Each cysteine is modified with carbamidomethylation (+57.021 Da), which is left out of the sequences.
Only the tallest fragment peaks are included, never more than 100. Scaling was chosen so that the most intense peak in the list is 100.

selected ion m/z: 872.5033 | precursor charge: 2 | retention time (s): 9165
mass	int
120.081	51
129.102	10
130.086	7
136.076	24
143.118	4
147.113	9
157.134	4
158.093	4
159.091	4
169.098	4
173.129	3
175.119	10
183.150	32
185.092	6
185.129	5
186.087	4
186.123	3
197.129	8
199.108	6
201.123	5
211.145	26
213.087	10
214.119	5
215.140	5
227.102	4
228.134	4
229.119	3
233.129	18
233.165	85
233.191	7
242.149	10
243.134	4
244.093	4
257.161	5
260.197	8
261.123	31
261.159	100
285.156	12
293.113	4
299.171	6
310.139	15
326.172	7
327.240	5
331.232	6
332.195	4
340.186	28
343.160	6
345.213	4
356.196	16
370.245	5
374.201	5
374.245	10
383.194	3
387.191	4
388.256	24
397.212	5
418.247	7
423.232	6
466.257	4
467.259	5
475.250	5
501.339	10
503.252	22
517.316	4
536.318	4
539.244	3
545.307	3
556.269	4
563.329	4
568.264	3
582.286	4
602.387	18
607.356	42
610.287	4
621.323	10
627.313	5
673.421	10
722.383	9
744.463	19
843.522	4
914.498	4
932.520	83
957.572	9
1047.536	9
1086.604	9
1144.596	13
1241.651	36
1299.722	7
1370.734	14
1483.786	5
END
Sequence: IFIAGGVENVAATIGAIK
Chance of being right: 0.99
Molecular formula: C80H134N20O23
Share of listed intensity explained: 41%
Bonds covered: 14 of 17
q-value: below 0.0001
From protein: Transcriptional regulator (PMI1540, B4EXX3)
Taxon: Proteus mirabilis
Residues whose order the peaks leave open: I1-F2, G5-V7
Ion assignments: 147.113 = y1, 260.197 = y2, 331.232 = y3, 388.256 = y4, 501.339 = y5, 602.387 = y6, 673.421 = y7, 744.463 = y8, 843.522 = y9, 957.572 = y10, 1086.604 = y11, 1299.722 = y14, 261.159 = b2, 374.245 = b3, 129.102 = y1-18, 130.086 = y1-17, 370.245 = y4-18, 233.165 = a2, 186.087 = int(AGG), 214.119 = int(GGV), 242.149 = int(IAG), 285.156 = int(NVA), 299.171 = int(IAGG), 332.195 = int(FIA), 343.160 = int(VEN), 120.081 = Imm-F
Apparently also in the isolation window: YPIEPPDPIDAITFR (2+), giving 175.119 = y1, 261.123 = b2, 423.232 = y3, 503.252 = b4, 536.318 = y4, 607.356 = y5, 722.383 = y6, 932.520 = y8, 1144.596 = y10, 1241.651 = y11, 1483.786 = y13

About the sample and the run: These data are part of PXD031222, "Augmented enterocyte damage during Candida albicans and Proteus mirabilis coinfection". Organisms in this study: Candida albicans and Proteus mirabilis HI4320. Experimental condition: strain: HI4320; medium: KBM cell culture medium; treatment: none (unconditioned medium); time: 5 h. The protein sample was treated with trypsin for digestion. The experiment used Q Exactive HF as its mass spectrometer.